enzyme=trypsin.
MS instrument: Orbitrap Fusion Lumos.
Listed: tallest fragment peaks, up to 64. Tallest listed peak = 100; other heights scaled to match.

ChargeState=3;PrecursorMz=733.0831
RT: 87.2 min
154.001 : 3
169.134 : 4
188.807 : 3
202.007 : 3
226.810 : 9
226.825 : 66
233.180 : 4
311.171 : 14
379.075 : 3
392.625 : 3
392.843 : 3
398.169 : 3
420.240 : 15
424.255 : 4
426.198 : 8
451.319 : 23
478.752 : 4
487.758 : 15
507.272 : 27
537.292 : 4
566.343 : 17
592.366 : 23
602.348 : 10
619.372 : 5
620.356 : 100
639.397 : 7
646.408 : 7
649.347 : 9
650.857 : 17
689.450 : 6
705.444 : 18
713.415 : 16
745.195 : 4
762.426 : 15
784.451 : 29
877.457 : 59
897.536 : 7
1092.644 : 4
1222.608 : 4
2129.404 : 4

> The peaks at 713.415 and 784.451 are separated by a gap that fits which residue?
Gap of 71.036 observed, consistent with residue mass 71.037 for alanine (A).

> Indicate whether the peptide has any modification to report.
Yes, modified as follows: a TMTpro tag on the N-terminus, deamidation on N13 and a TMTpro tag on K14.

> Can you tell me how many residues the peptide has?
Length: 14 residues.

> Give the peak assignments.
y(1) +K[TMTpro] = 451.319, y(2) +N[Deamidated] = 566.343, y(3) +F = 713.415, y(4) +A = 784.451, y(5) +I = 897.536, b(3) +[TMTpro]-ELV = 646.408

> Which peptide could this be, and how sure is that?
  [TMTpro]-ELVQSPDVQIAFN[Deamidated]K[TMTpro] (99%)

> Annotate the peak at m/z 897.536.
m/z 897.536 is due to y(5), that is, the last 5 residues (IAFNK), charge 1+.

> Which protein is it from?
TIGR03545 family protein (Bd2946, Q6MJ40), residues 461 to 474.

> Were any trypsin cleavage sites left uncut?
No site was missed.

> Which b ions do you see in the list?
b3.